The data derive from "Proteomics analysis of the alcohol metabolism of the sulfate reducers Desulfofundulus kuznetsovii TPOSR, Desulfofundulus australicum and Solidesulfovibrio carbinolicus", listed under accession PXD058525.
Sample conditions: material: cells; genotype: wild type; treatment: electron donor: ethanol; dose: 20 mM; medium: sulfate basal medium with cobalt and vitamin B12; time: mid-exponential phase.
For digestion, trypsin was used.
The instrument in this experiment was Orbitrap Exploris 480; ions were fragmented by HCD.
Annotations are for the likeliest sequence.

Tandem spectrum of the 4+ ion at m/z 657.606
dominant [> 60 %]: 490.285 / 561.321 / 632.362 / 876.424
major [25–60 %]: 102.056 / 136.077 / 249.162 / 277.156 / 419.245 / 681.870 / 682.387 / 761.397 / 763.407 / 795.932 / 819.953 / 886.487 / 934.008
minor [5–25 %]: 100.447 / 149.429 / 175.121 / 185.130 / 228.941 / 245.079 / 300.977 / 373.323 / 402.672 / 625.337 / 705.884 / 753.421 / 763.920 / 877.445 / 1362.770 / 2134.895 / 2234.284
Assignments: y1 +R 175.121, y3 +MI 419.245, y4 +A 490.285, y5 +A 561.321, y6 +A 632.362, y7 +E 761.397, y8 +D 876.424, b2 +YL 277.156, b7 886.487, b12^2 705.884, b13^2 +D 763.407, b14^2 +L 819.953, b16^2 +ID 934.008, a2 249.162, int(AI) 185.130, int(DE) 245.079, E immonium 102.056, Y immonium 136.077
Plausible peptides:
1) YLPDRQLPDKAIDLIDEAAAMIR 0.99
Modified residues: none
Molecular formula: C116H191N31O36S
Backbone bonds with an ion: 12 of 22
Protein: Chaperone protein ClpB (clpB, A0A4P6HKD8)
Protein positions: 385-407